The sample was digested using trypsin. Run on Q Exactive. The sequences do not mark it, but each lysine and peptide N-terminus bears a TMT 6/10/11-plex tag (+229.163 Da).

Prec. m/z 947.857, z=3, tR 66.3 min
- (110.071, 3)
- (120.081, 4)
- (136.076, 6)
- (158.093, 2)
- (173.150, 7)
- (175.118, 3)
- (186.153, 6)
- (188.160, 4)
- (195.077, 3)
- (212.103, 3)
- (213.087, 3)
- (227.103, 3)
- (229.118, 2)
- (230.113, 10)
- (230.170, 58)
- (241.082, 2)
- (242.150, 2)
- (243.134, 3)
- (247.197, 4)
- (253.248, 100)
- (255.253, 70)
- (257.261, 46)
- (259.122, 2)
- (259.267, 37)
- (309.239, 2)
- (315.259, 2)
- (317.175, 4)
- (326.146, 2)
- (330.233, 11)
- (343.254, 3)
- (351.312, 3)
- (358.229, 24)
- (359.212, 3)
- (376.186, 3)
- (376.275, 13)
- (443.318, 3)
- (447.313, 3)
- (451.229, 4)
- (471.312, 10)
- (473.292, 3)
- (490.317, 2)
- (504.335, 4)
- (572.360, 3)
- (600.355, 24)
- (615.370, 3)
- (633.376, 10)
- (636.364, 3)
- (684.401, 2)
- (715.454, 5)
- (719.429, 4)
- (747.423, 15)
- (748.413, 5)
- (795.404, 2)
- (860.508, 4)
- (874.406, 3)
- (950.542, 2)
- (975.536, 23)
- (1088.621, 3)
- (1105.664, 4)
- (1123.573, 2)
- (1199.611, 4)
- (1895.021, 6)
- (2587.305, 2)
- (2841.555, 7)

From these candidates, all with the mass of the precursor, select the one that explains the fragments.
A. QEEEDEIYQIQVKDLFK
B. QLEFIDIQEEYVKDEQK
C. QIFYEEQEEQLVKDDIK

B, i.e. QLEFIDIQEEYVKDEQK.

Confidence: 0.99
Peak identities: 376.275: y_1 | 504.335: y_2 | 633.376: y_3 | 1105.664: y_5 | 684.401: y_7^2 | 358.229: b_1 | 471.312: b_2 | 600.355: b_3 | 747.423: b_4 | 860.508: b_5 | 975.536: b_6 | 1088.621: b_7 | 615.370: y_3-18 | 330.233: a_1 | 443.318: a_2 | 572.360: a_3 | 719.429: a_4 | 2841.555: precursor | 376.186: int. FID | 120.081: Imm-F | 136.076: Imm-Y | 230.170: intact tag